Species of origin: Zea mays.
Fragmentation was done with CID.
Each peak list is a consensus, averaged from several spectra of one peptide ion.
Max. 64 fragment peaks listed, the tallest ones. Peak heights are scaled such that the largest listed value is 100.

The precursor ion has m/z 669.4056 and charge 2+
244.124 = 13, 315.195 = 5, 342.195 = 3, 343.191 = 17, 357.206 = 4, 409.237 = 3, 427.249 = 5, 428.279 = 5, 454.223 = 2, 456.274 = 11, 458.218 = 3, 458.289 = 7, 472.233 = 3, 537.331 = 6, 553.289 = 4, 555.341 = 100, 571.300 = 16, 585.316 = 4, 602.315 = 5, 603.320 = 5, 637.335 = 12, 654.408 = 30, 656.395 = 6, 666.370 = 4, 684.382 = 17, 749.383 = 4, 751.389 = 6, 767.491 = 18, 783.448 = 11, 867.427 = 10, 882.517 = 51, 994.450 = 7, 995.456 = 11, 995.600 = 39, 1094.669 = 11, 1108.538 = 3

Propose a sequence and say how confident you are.
SGVVLDLVPPLTK (confidence 0.99)

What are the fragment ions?
244.124 -> b(3) | 315.195 -> a(4) | 342.195 -> int LDL | 343.191 -> b(4) | 409.237 -> int PPLT | 427.249 -> int VVLD | 428.279 -> a(5) | 456.274 -> b(5) | 458.289 -> y(4) | 537.331 -> y(5)-H2O | 553.289 -> b(6)-H2O | 555.341 -> y(5) | 571.300 -> b(6) | 654.408 -> y(6) | 656.395 -> a(7) | 666.370 -> b(7)-H2O | 684.382 -> b(7) | 767.491 -> y(7) | 783.448 -> b(8) | 882.517 -> y(8) | 995.600 -> y(9) | 1094.669 -> y(10)